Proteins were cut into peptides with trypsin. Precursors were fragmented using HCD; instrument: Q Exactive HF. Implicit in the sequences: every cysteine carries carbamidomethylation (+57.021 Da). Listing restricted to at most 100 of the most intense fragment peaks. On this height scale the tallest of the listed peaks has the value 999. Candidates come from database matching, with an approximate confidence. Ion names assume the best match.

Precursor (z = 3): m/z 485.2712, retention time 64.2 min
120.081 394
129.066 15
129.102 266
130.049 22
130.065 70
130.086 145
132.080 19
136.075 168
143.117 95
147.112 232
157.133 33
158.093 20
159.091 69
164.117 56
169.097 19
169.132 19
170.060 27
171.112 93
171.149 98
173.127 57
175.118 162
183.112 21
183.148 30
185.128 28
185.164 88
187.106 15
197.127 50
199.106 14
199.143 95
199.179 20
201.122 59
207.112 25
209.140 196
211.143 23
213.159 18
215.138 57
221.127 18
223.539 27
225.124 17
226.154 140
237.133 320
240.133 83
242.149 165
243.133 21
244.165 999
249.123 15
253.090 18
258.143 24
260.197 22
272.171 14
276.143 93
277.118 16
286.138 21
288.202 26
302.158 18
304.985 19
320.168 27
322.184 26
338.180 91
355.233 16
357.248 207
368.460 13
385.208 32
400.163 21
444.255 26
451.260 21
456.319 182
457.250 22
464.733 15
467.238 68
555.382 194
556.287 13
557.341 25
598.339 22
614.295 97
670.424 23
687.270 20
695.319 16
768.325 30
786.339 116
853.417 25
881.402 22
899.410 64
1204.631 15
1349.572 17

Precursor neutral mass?
1452.792 Da = 3 × (m/z − 1.00728).

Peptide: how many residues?
Residue count: 13.

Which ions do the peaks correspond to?
147.11,y(1) +K
244.17,y(2) +P
357.25,y(3) +L
456.32,y(4) +V
555.38,y(5) +V
237.13,b(2) +HV
338.18,b(3) +T
243.13,b(4)++ +F
614.30,b(5) +E
786.34,b(7) +DG
899.41,b(8) +L
129.10,y(1)-H2O
130.09,y(1)-NH3
226.15,y(2)-H2O
320.17,b(3)-H2O
467.24,b(4)-H2O
768.33,b(7)-H2O
881.40,b(8)-H2O
209.14,a(2)
143.12,internal-GL-CO
171.11,internal-GL
171.15,internal-VV-CO
173.13,internal-VT-CO
183.11,internal-VT-H2O
183.15,internal-LP-CO
185.16,internal-LV-CO
199.14,internal-VV
201.12,internal-VT
211.14,internal-LP
213.16,internal-LV
221.13,internal-TF-CO
249.12,internal-TF
277.12,internal-FE
286.14,internal-DGL
385.21,internal-DGLV
120.08,immonium F

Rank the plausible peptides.
HVTFEDGLVVLPK
P(correct): 99%

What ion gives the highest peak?
The ion y(2) gives the peak at m/z 244.165; it corresponds to the last 2 residues (PK), charge 1+.

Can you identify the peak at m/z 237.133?
The signal at m/z 237.133 is annotated b(2): the first 2 residues (HV), charge 1+.

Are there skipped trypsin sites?
No, none.